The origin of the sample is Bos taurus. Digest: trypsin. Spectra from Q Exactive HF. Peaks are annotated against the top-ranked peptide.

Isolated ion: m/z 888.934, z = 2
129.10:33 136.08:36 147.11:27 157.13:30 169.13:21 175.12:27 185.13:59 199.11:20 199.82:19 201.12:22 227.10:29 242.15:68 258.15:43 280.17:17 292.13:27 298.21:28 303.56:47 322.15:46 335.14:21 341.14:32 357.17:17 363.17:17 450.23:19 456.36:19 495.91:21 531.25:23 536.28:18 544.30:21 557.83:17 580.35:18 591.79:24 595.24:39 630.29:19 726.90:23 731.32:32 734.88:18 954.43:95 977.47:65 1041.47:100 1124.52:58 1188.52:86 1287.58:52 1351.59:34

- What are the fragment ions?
  175.12	y1
322.15	y2
595.24	y5
954.43	y8
1041.47	y9
1188.52	y10
1351.59	y11
185.13	b2
298.21	b3
258.15	y2-CH4SO
531.25	y5-CH4SO
977.47	y9-CH4SO
731.32	y12-H2O++
157.13	a2
242.15	internal IQ
292.13	internal QY
136.08	imm(Y)

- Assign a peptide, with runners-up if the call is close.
  1) ALIQYFSPYVSADM[Oxidation]R [99%]

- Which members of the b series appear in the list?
  b2 and b3.